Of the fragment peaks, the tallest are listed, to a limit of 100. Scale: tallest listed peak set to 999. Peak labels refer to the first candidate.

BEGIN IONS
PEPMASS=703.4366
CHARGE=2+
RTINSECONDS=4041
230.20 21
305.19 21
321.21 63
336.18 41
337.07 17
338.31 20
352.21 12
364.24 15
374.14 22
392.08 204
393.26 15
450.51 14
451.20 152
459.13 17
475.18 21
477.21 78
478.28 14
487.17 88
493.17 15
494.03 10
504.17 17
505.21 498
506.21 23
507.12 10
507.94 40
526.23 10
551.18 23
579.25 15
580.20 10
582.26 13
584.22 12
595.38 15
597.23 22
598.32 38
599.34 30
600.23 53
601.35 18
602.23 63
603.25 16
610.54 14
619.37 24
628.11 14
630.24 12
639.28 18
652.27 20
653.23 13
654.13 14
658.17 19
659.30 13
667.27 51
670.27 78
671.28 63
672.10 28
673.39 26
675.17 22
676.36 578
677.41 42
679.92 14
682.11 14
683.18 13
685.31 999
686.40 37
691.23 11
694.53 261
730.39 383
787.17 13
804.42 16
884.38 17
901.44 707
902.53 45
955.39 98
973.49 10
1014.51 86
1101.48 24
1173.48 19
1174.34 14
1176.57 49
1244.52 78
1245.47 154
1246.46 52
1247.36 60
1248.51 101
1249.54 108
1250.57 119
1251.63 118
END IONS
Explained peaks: y1 = 451.20 | y3 = 676.36 | y6 = 1014.51 | y6++ = 507.94 | b1 = 392.08 | b3 = 602.23 | b4 = 730.39 | b6 = 955.39 | parent-H2O++ = 694.53 | b1 13C = 393.26 | b3 13C = 603.25 | y3 13C = 677.41
Candidates:
1. [TMTpro]-SPLQPQK[TMTpro], probability 0.80
2. [TMTpro]-SLPQPQK[TMTpro], probability 0.20
Two adjacent residues could be the other way round.

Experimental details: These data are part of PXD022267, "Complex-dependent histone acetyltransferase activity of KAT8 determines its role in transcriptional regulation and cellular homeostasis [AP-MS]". Species: Homo sapiens. Conditions of this sample: strain: THP-1; material: cells, anti-FLAG immunoprecipitate; treatment: anti-FLAG pull-down; mixed bait: parental, FLAG-KANSL2, FLAG-KANSL3, FLAG-KAT8. Proteins were proteolysed with trypsin. Instrument: Orbitrap Fusion Lumos, CID. Expect fragment mass errors of up to 0.5 m/z.